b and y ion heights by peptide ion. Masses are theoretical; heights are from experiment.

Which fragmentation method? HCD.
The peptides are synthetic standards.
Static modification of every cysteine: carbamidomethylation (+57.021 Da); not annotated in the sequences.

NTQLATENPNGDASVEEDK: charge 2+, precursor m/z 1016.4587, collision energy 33
147.113=8 y1+
216.098=20 b2+
262.140=15 y2+
344.156=46 b3+
391.182=10 y3+
457.241=30 b4+
520.225=27 y4+
528.278=7 b5+
619.293=14 y5+
706.325=21 y6+
777.362=29 y7+
892.389=4 y8+
949.411=23 y9+
1063.454=6 y10+
1160.507=100 y11+
1274.550=36 y12+
1403.592=13 y13+
1504.640=31 y14+
1575.677=19 y15+
1688.761=8 y16+

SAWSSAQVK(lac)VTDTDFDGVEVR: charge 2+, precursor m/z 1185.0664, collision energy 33
175.119=51 y1+
274.187=32 y2+
345.156=24 b3+
559.320=100 y5+
821.415=47 y7+
1037.490=42 y9+
1253.564=77 y11+
1352.633=49 y12+
1552.749=57 y13+
1651.817=30 y14+

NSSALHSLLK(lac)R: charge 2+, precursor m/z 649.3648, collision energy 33
175.119=43 y1+
202.082=28 b2+
289.114=5 b3+
360.151=18 b4+
375.235=9 y2+
413.251=36 y6++
469.793=11 y7++
473.235=6 b5+
488.319=11 y3+
505.311=7 y8++
548.827=18 y9++
592.343=11 y10++
601.403=15 y4+
610.294=6 b6+
688.435=85 y5+
697.326=5 b7+
825.494=100 y6+
923.495=4 b9+
938.578=33 y7+
1009.615=22 y8+
1096.647=15 y9+
1123.611=3 b10+

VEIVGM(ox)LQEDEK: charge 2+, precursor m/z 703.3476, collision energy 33
147.113=72 y1+
229.118=100 b2+
276.155=12 y2+
342.202=26 b3+
391.182=5 y3+
520.225=9 y4+
648.284=4 y5+
761.368=16 y6+
908.403=7 y7+
1064.493=22 y9+

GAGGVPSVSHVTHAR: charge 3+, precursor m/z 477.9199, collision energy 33
129.066=18 b2+
175.119=10 y1+
186.087=6 b3+
243.109=20 b4+
246.156=5 y2+
342.177=6 b5+
360.699=9 y6++
383.215=8 y3+
404.215=14 y7++
453.749=10 y8++
484.263=26 y4+
497.265=24 y9++
545.791=100 y10++
583.331=23 y5+
595.325=3 y11++
652.347=7 y13++
720.390=21 y6+
807.422=45 y7+
906.490=10 y8+
993.522=16 y9+
1090.575=16 y10+

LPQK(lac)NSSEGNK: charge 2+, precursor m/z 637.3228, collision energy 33
147.113=9 y1+
211.144=3 b2+
261.156=3 y2+
318.177=12 y3+
339.203=2 b3+
447.220=2 y4+
532.254=5 y9++
534.252=4 y5+
539.319=3 b4+
564.270=3 b10++
580.781=100 y10++
621.284=7 y6+
653.362=2 b5+
735.327=15 y7+
935.443=23 y8+
956.468=3 b8+
1063.501=16 y9+
1127.533=2 b10+
1160.554=7 y10+

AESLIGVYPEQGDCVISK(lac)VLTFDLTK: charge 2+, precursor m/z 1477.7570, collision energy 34
147.113=30 y1+
201.087=75 b2+
248.160=50 y2+
288.119=73 b3+
361.245=24 y3+
401.203=52 b4+
476.271=61 y4+
514.287=39 b5+
571.309=31 b6+
623.340=57 y5+
724.388=68 y6+
833.440=20 b8+
837.472=65 y7+
936.540=87 y8+
1136.656=38 y9+
1223.688=100 y10+
1336.772=53 y11+

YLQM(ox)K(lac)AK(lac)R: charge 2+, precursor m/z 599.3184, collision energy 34
175.119=50 y1+
277.155=28 b2+
323.698=4 y4++
375.235=35 y2+
397.215=6 y5++
405.213=15 b3+
446.272=69 y3+
461.245=20 y6++
517.787=15 y7++
552.249=5 b4+
646.388=77 y4+
793.424=75 y5+
823.402=2 b6+
921.482=100 y6+
1023.518=1 b7+
1034.566=14 y7+

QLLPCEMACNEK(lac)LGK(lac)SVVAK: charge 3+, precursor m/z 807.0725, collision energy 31
147.113=35 y1+
159.113=1 y3++
218.150=41 y2+
242.150=58 b2+
317.218=36 y3+
352.221=3 y6++
355.234=42 b3+
380.732=2 y7++
416.287=16 y4+
437.274=3 y8++
452.287=5 b4+
503.319=29 y5+
703.435=20 y6+
760.456=100 y7+
873.540=65 y8+
943.438=2 b8+
1002.465=6 b16++
1073.656=24 y9+
1089.534=4 y18++
1202.699=7 y10+
1217.511=7 b10+

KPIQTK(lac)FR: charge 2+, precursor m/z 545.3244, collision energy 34
175.119=7 y1+
226.155=8 b2+
322.187=4 y2+
339.239=5 b3+
376.208=1 y5++
432.751=1 y6++
458.269=1 b7++
467.298=1 b4+
481.277=24 y7++
522.303=4 y3+
568.345=1 b5+
623.351=20 y4+
751.410=52 y5+
768.461=2 b6+
864.494=40 y6+
915.530=1 b7+
961.547=100 y7+

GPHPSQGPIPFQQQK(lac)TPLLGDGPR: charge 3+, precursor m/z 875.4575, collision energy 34
155.081=3 b2+
175.119=23 y1+
272.172=3 y2+
292.140=11 b3+
329.193=66 y3+
379.683=5 b8++
412.735=3 y8++
444.220=3 y4+
501.242=34 y5+
604.284=6 b6+
614.326=16 y6+
622.315=4 b12++
661.305=13 b7+
686.344=5 b13++
727.410=5 y7+
758.358=4 b8+
824.462=100 y8+
850.431=5 b15++
871.442=88 b9+
877.465=5 y15++
925.510=66 y9+
1115.563=15 b11+
1125.626=41 y10+
1225.627=6 b23++
1243.622=12 b12+
1253.685=27 y11+
1371.680=6 b13+
1381.743=17 y12+